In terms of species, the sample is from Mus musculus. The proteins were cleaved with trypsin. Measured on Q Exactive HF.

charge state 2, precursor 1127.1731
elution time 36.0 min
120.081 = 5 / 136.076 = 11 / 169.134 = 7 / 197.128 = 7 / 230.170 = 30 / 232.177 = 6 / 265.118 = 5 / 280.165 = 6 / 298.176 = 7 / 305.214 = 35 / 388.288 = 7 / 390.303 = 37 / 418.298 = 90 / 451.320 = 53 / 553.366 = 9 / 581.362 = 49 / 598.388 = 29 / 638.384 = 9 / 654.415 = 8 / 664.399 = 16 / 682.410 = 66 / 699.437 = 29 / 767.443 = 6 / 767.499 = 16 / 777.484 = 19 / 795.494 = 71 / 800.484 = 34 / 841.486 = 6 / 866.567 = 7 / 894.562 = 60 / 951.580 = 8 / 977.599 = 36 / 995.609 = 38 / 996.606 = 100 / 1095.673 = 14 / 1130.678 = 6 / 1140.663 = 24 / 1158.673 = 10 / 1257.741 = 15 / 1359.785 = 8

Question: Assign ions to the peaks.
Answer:
451.32 → y1+
598.39 → y2+
699.44 → y3+
800.48 → y4+
996.61 → y6+
1095.67 → y7+
1359.79 → y9+
418.30 → b1+
581.36 → b2+
682.41 → b3+
795.49 → b4+
894.56 → b5+
995.61 → b6+
1158.67 → b7+
1257.74 → b8+
664.40 → b3-H2O+
777.48 → b4-H2O+
977.60 → b6-H2O+
1140.66 → b7-H2O+
390.30 → a1+
553.37 → a2+
654.42 → a3+
767.50 → a4+
866.57 → a5+
1130.68 → a7+
169.13 → internal-VP-CO
197.13 → internal-VP
265.12 → internal-YT
280.17 → internal-PVT-H2O
298.18 → internal-PVT
120.08 → imm F
136.08 → imm Y
305.21 → cleaved tag

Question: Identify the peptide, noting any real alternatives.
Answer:
1) (tmtpro)-LYTLVTYVPVTTFK(tmtpro), probability 99%